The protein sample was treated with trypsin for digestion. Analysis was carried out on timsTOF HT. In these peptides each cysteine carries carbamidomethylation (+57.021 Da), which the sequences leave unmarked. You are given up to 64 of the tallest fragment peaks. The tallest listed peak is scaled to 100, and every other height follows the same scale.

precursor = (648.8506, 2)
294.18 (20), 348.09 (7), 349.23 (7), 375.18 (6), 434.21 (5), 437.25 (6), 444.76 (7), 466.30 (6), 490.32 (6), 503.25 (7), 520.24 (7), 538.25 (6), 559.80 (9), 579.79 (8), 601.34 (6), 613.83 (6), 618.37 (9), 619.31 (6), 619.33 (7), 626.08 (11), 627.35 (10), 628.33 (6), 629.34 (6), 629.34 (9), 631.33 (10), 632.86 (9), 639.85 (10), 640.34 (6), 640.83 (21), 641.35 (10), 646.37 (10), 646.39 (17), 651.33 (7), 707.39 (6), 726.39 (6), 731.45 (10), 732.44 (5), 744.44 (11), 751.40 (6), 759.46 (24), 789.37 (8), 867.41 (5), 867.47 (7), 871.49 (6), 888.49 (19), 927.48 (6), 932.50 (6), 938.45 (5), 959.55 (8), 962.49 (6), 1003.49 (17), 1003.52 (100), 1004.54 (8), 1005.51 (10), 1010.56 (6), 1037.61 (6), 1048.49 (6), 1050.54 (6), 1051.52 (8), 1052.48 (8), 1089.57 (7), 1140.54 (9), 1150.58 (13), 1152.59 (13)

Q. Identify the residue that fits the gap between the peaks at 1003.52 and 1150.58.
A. Difference 147.06, in line with phenylalanine (F) (residue mass 147.07).

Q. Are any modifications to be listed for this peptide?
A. Nope.

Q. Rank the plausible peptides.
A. RITFQLEDFK (confidence 0.99)

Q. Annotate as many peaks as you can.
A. 1003.52 (b8); 759.46 (b6); 294.18 (y2); 888.49 (b7); 1150.58 (b9); 639.85 (p-H2O^2); 646.37 (b5); 731.45 (a6); 629.34 (b5-NH3); 618.37 (a5); 444.76 (b7^2); 520.24 (y4-H2O); 651.33 (y5); 640.34 (p-NH3^2); 538.25 (y4)

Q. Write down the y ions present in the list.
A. y2, y4 and y5.

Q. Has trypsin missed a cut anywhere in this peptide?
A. Yes, 1: after R1.